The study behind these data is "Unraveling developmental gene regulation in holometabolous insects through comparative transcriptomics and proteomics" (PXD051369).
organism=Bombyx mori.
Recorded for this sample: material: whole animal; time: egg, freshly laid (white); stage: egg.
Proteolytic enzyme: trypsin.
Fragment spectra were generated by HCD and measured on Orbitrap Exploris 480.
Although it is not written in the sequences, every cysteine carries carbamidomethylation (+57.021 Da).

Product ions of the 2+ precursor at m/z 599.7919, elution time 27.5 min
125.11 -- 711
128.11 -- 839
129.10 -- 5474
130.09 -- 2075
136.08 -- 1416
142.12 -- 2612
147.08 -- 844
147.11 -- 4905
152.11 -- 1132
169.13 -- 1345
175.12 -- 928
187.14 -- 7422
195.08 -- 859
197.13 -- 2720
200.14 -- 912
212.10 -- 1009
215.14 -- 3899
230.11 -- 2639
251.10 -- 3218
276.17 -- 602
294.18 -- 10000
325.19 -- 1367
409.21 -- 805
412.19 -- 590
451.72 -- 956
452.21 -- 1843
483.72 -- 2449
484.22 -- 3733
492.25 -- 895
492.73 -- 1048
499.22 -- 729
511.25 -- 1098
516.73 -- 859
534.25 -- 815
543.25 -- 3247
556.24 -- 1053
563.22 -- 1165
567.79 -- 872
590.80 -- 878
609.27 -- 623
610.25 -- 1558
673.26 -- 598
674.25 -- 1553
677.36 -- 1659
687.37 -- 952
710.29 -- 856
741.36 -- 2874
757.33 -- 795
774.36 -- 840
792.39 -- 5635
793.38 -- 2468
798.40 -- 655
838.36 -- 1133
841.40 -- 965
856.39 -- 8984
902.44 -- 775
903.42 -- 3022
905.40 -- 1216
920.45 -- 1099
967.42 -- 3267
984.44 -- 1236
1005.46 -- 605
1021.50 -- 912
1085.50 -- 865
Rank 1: LTQN[+0.9840]GKM[+15.9949]DFK
Match probability: 99%
Modified residues: deamidation on N4 and oxidation on M7
Formula: C51H83N13O18S
Calculated monoisotopic mass: 1197.5700 Da
Precursor mass error: -0.6 ppm
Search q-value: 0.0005
Peaks accounted for:
mz,ion
129.10,y1-H2O
130.09,y1-NH3
147.11,y1
187.14,a2
197.13,b2-H2O
212.10,TQ-H2O internal
215.14,b2
230.11,TQ internal
276.17,y2-H2O
294.18,y2
325.19,b3-H2O
409.21,y3
483.72,y8-H2O++
484.22,y8-NH3++
492.25,y4-CH4SO
492.73,y8++
511.25,y9-CH4SO++
534.25,y9-H2O++
543.25,y9++
556.24,y4
567.79,precursor-CH4SO++
677.36,y6-CH4SO
741.36,y6
792.39,y7-CH4SO
841.40,b8-CH4SO
856.39,y7
905.40,b8
920.45,y8-CH4SO
967.42,y8-NH3
984.44,y8
1021.50,y9-CH4SO
1085.50,y9